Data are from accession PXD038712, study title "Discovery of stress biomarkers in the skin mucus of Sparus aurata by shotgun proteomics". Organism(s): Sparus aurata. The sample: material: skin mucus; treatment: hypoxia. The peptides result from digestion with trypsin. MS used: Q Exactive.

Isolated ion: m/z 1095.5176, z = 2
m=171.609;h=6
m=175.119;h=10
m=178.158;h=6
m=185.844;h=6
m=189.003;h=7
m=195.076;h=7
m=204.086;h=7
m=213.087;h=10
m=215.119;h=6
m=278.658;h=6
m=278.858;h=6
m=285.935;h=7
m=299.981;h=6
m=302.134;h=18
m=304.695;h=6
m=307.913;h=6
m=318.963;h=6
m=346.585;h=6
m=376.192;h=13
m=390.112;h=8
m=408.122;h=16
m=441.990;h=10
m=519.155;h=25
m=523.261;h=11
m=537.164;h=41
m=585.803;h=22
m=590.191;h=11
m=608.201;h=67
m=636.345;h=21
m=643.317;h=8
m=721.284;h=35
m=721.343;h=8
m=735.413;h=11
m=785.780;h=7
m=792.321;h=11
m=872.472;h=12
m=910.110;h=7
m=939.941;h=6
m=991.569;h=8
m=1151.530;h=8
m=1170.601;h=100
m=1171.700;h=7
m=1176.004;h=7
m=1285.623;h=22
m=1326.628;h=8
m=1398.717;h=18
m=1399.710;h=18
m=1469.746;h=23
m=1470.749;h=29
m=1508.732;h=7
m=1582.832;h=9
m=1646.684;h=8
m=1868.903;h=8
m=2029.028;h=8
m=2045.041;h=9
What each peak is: y1 = 175.119, int(DP) = 213.087, int(TEA) = 302.134, y3 = 376.192, b3-H2O = 390.112, b3 = 408.122, b4-H2O = 519.155, y4 = 523.261, b4 = 537.164, y10++ = 585.803, b5-H2O = 590.191, b5 = 608.201, y5 = 636.345, y11++ = 643.317, b6 = 721.284, y6 = 735.413, b7 = 792.321, y7 = 872.472, y10 = 1170.601, y11 = 1285.623, y12 = 1398.717, y12 13C = 1399.710, y13 = 1469.746, y13 13C = 1470.749, y14 = 1582.832
Top candidate: C[Pyro-carbamidomethyl]YTEALALDPSNHVLFSNR [0.70]